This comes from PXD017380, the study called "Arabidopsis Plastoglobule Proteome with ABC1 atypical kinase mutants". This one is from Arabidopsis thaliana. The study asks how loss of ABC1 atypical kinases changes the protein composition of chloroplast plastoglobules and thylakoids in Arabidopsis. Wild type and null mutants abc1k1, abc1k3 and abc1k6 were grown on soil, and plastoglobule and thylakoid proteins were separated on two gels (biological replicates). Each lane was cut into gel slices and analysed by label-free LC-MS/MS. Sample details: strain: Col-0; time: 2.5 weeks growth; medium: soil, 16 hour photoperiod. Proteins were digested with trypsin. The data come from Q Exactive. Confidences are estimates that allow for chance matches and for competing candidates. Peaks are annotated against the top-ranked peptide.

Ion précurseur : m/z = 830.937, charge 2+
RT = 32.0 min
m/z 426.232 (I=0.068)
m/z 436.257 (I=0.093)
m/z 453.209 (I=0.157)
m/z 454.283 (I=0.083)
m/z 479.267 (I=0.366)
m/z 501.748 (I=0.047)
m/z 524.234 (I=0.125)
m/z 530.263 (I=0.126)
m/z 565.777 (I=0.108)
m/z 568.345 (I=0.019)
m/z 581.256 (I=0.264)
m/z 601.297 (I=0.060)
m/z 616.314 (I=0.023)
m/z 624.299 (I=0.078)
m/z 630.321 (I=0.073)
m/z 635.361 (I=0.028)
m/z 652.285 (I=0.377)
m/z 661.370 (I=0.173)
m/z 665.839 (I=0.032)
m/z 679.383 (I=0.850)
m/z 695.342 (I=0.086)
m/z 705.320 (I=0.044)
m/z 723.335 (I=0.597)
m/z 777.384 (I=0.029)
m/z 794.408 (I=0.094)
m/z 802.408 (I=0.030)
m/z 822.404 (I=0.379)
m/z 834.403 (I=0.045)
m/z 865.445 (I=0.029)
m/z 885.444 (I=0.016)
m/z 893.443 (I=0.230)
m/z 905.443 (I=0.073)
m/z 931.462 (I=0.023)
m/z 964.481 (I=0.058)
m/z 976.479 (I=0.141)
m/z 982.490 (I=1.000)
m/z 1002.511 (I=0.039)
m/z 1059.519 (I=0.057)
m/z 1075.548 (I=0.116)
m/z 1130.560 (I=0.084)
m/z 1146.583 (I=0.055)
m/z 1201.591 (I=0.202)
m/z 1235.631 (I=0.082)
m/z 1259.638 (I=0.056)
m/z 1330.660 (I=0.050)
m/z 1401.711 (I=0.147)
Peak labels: y10 = 885.444; y11 +P = 982.490; y14 +PGV = 1235.631; b4 = 426.232; b7 +PGV = 679.383; b13 = 1259.638; b14 +A = 1330.660; b15 +A = 1401.711; y11-H2O = 964.481; b7-H2O = 661.370; int PQPGV = 479.267; int PPEEAG = 581.256
Potential peptides:
- VTPQPGVPPEEAGAAVAA: very likely, 90%
Chemical formula: C73H117N19O25 | Matched intensity: 45% | Cleavage: one end was not made by the enzyme